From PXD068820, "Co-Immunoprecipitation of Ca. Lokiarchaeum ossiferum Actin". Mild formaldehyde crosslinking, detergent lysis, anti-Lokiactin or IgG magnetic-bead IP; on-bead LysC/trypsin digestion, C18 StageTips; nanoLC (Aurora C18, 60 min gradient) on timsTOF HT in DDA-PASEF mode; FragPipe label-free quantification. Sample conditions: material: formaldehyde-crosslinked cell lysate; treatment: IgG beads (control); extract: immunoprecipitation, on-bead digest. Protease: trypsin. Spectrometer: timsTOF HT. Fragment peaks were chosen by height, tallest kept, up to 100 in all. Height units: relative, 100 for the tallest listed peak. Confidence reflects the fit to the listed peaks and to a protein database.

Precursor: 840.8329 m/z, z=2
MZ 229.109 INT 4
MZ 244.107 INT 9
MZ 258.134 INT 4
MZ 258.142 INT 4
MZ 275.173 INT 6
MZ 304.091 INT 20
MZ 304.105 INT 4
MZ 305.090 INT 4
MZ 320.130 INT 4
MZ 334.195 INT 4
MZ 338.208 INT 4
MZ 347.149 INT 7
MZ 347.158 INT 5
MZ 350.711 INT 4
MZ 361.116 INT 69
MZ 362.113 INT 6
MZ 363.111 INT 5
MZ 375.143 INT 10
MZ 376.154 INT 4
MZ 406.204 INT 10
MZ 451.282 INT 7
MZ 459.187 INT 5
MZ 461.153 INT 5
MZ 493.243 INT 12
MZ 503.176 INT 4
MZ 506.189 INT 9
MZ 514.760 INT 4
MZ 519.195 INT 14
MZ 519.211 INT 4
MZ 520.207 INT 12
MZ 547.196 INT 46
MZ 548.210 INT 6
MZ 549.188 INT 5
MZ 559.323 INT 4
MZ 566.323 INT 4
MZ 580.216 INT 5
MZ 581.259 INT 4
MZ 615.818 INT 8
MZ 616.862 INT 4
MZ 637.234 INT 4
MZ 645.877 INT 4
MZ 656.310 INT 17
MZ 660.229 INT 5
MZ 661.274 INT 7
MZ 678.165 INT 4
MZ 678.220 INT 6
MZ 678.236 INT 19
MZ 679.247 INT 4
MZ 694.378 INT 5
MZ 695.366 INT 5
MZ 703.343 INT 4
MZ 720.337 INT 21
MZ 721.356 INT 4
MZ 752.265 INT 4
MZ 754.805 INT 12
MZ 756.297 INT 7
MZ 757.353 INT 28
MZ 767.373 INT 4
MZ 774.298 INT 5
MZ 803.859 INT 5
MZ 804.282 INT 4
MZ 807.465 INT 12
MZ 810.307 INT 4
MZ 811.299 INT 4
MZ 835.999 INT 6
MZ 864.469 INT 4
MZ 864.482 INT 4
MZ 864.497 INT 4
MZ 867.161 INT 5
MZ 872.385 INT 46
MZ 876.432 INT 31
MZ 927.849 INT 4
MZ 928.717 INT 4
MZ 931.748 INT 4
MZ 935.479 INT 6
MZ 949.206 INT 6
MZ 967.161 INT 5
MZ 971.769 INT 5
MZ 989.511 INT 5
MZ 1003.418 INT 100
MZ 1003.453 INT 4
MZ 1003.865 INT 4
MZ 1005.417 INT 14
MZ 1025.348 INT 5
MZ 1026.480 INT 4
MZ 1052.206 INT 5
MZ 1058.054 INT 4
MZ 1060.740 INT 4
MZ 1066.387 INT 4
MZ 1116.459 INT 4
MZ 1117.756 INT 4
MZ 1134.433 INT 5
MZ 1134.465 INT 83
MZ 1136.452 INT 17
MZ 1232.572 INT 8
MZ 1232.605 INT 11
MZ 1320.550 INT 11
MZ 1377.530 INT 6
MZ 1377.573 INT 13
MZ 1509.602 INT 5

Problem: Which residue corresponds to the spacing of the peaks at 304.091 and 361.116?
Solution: The spacing comes out at 57.025. That corresponds to glycine (G), residue mass 57.021.

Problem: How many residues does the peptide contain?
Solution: The peptide has 13 residues.

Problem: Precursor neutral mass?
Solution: It comes to 1679.651 Da, via (m/z − 1.00728) × 2.

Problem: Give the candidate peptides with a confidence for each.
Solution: [+43.0058]-EMGWMMDTYSMQK
Chance of being right: 90%

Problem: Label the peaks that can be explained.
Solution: 275.173 is y2, 406.204 is y3, 493.243 is y4, 656.310 is y5, 757.353 is y6, 872.385 is y7, 1003.418 is y8, 1134.465 is y9, 1320.550 is y10, 1377.573 is y11, 754.805 is y12++, 304.091 is b2, 361.116 is b3, 547.196 is b4, 678.236 is b5, 1025.348 is b8, 258.142 is y2-NH3, 1116.459 is y9-H2O, 660.229 is b5-H2O, 244.107 is internal-GW, 506.189 is internal-MGWM

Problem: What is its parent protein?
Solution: Glutamate dehydrogenase (NEF87_004432, A0ABY6HZ48), residues 153 to 165.

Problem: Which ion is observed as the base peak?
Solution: The identity of the m/z 1003.418 peak is y8: the last 8 residues (MDTYSMQK), charge 1+.